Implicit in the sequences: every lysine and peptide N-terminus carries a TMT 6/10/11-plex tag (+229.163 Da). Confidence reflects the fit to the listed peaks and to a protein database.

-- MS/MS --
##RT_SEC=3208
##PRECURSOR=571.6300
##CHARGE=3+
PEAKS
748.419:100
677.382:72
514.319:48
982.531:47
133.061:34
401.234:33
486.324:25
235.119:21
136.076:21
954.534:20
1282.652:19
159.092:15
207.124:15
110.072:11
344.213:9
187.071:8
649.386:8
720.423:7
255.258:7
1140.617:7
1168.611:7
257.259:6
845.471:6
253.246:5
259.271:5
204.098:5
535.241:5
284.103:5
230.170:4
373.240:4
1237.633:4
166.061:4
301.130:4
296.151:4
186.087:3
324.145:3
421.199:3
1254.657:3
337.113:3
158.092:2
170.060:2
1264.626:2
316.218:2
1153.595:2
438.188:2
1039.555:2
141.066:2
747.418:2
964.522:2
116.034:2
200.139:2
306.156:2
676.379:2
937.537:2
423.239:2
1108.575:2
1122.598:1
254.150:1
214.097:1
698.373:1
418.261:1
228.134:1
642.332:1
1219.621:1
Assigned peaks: 133.061 is y1+ +N, 204.098 is y2+ +A, 344.213 is b1+ +N, 401.234 is b2+ +G, 514.319 is b3+ +I, 677.382 is b4+ +Y, 748.419 is b5+ +A, 845.471 is b6+ +P, 982.531 is b7+ +H, 1168.611 is b8+ +W, 1282.652 is b9+ +N, 698.373 is b10++ +I, 116.034 is y1-NH3+, 186.087 is y2-H2O+, 187.071 is y2-NH3+, 964.522 is b7-H2O+, 316.218 is a1+, 373.240 is a2+, 486.324 is a3+, 649.386 is a4+, 720.423 is a5+, 954.534 is a7+, 1140.617 is a8+, 1254.657 is a9+, 200.139 is int. NI-CO, 207.124 is int. PH-CO, 228.134 is int. NI, 235.119 is int. PH, 296.151 is int. HW-CO, 301.130 is int. WN, 306.156 is int. APH, 324.145 is int. HW, 421.199 is int. PHW, 438.188 is int. HWN, 535.241 is int. PHWN, 110.072 is Imm-H, 136.076 is Imm-Y, 159.092 is Imm-W, 230.170 is whole tag
Proposed sequence: NGIYAPHWNINAN
Assignment confidence: firm, 99%
Alternatives: none close
PTMs: only the fixed ones
Formula: C75[13C]4H114N21[15N]O21
Calculated mass: 1711.8633 Da
Precursor mass error: +2.8 ppm
Bonds covered: 12 of 12
Cleavage: one end was not made by the enzyme
Residues whose order the peaks leave open: none

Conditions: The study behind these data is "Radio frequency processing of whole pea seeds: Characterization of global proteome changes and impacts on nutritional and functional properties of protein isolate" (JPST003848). The sample material stems from Lathyrus oleraceus subsp. oleraceus. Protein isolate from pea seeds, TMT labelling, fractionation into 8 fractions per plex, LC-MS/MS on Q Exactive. Sample details: material: seed protein isolate. enzyme=trypsin. Spectra were acquired on Q Exactive.